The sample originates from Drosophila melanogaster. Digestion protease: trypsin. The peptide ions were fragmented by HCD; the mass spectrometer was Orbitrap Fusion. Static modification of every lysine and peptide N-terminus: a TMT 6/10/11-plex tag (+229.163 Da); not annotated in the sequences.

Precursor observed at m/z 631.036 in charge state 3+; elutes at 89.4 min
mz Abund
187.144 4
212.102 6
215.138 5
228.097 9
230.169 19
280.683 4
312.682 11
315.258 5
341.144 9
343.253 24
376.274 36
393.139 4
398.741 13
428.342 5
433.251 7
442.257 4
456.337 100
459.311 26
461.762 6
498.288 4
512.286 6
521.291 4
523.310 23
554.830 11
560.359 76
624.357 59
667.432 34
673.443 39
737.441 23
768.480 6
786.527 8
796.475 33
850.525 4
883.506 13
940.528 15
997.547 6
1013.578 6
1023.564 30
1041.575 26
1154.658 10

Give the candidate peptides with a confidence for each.
1. IIPNESGTLITM[+15.9949]K [99%]

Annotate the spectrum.
456.337 = b2, 560.359 = y3-CH4SO, 624.357 = y3, 673.443 = y4-CH4SO, 376.274 = y1, 667.432 = b4, 796.475 = b5, 1023.564 = b8-H2O, 1041.575 = b8, 459.311 = y2-CH4SO, 343.253 = b1, 737.441 = y4, 523.310 = y2, 230.169 = cleaved tag, 940.528 = b7, 883.506 = b6, 312.682 = y3^2+, 1154.658 = b9, 341.144 = int. PNE, 786.527 = y5-CH4SO, 1013.578 = a8, 212.102 = int. PN, 768.480 = a5, 315.258 = a1, 215.138 = int. TL, 428.342 = a2, 850.525 = y5, 280.683 = y3-CH4SO^2+, 187.144 = int. TL-CO